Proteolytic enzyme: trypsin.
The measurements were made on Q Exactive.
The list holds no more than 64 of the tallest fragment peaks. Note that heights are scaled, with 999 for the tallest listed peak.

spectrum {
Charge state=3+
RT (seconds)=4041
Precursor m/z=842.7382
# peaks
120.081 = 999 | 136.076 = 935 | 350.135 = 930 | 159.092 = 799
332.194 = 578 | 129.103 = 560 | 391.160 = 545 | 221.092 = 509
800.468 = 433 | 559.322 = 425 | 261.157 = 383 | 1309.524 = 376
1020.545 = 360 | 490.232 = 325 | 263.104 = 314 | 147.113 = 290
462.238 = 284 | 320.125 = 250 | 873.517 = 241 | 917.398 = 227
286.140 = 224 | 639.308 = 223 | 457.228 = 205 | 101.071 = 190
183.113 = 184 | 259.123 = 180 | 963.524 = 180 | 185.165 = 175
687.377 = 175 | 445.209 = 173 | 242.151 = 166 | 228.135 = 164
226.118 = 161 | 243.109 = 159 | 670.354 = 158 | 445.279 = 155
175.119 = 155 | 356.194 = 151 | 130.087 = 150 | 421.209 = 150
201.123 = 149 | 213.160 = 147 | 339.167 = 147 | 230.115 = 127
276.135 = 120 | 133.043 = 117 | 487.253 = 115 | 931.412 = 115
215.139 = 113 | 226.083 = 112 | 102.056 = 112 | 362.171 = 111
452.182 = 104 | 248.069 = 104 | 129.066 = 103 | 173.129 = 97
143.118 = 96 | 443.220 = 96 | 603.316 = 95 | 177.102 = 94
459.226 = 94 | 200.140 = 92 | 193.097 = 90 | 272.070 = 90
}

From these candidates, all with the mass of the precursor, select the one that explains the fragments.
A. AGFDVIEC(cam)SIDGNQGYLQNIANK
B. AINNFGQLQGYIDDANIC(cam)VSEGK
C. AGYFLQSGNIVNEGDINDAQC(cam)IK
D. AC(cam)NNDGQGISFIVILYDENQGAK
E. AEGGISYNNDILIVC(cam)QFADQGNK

It's A: AGFDVIEC(cam)SIDGNQGYLQNIANK.

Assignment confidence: 99%
Identified fragments: y1 (147.11) | y2 (261.16) | y3 (332.19) | y4 (445.28) | y5 (559.32) | y6 (687.38) | y7 (800.47) | y8 (963.52) | y9 (1020.55) | b2 (129.07) | b3 (276.14) | b4 (391.16) | b5 (490.23) | b6 (603.32) | y1-H2O (129.10) | y1-NH3 (130.09) | y6-NH3 (670.35) | a2 (101.07) | a5 (462.24) | internal-SI-CO (173.13) | internal-SI-H2O (183.11) | internal-VI-CO (185.17) | internal-GY-CO (193.10) | internal-NI-CO (200.14) | internal-SI (201.12) | internal-VI (213.16) | internal-GY (221.09) | internal-NI (228.14) | internal-LQ (242.15) | internal-NQ (243.11) | internal-C(cam)S (248.07) | internal-FD (263.10) | internal-IDG (286.14) | internal-GFD (320.13) | internal-LQN (356.19) | internal-FDV (362.17) | internal-DVIE (457.23) | immonium E (102.06) | immonium F (120.08) | immonium C(cam) (133.04) | immonium Y (136.08)